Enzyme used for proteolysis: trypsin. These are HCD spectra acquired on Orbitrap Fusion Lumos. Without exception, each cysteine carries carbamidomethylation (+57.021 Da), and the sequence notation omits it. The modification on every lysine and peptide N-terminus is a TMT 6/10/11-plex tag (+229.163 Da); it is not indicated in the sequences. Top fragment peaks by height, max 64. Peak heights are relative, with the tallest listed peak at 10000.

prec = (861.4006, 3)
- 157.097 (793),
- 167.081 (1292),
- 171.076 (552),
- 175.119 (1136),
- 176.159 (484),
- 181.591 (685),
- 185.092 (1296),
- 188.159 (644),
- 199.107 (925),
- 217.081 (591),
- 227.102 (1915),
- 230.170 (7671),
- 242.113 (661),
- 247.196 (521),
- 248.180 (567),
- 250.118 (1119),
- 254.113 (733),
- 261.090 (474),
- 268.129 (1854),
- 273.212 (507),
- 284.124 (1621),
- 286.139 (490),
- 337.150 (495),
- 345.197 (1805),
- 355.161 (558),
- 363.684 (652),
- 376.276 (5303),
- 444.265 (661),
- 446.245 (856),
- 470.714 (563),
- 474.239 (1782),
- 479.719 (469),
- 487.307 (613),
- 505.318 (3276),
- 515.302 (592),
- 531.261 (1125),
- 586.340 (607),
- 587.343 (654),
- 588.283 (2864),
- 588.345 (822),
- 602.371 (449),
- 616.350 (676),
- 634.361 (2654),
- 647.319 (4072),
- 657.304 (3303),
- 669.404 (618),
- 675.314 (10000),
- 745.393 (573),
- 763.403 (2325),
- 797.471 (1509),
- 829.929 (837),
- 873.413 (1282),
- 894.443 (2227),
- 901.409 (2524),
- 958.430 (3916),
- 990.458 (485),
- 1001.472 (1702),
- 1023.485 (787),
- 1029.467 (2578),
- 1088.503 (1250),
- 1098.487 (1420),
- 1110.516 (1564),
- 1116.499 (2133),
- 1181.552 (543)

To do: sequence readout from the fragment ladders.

Precursor m/z = 861.4006, charge = 3+, neutral mass = 2581.180 Da.

Beginning at water plus a proton (19.018), read the y ions from the C-terminus:
y1 376.276: +357.258 = K(+229.16)
y2 505.318: +129.042 = E
y3 634.361: +129.043 = E
y4 763.403: +129.042 = E
y5 894.443: +131.040 = M
y6 1023.485: +129.042 = E
y7 1110.516: +87.031 = S
y8 1181.552: +71.036 = A
From the end of the y ladder to the whole peptide (MH+): 1400.64 = an open gap

The b-ion series, read from the N-terminus, with a start of 1.007 (one proton):
b1 345.197: +344.190 = D with the terminal +229.16
b2 474.239: +129.042 = E
b3 531.261: +57.022 = G
b4 588.283: +57.022 = G
b5 675.314: +87.031 = S
b7 901.409: +226.095 = a mass that would fit E + P
b8 958.430: +57.021 = G
b9 1029.467: +71.037 = A
b10 1116.499: +87.032 = S

Across the two ladders, b 1116.499 to the complement of y 1181.552: 285.14 = a mass that would fit E + R, or V + W

From these steps alone: DEGGS(226.095 Da)GAS(285.14 Da)ASEMEEEK.

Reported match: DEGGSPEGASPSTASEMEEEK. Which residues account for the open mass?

PE weighs 226.095, for the gap of 226.095.
PST weighs 285.132, for the gap of 285.14.
Its calculated mass is 2581.174 Da, and the precursor gives 2581.180.

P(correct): 0.99
Matched peaks:
- int SP-CO, 157.097
- int SP-H2O, 167.081
- int SP, 185.092
- int PE-CO, 199.107
- int SE, 217.081
- int PE, 227.102
- cleaved tag, 230.170
- int GSP, 242.113
- int EM, 261.090
- int PST-H2O, 268.129
- int PEG, 284.124
- int PST, 286.139
- b1, 345.197
- int PEGA, 355.161
- y1, 376.276
- a2, 446.245
- b2, 474.239
- y2-H2O, 487.307
- y2, 505.318
- b3, 531.261
- b4, 588.283
- y3-H2O, 616.350
- y3, 634.361
- a5, 647.319
- b5-H2O, 657.304
- b5, 675.314
- y4-H2O, 745.393
- y4, 763.403
- a7, 873.413
- y5, 894.443
- b7, 901.409
- b8, 958.430
- a9, 1001.472
- y6, 1023.485
- b9, 1029.467
- a10, 1088.503
- b10-H2O, 1098.487
- y7, 1110.516
- b10, 1116.499
- y8, 1181.552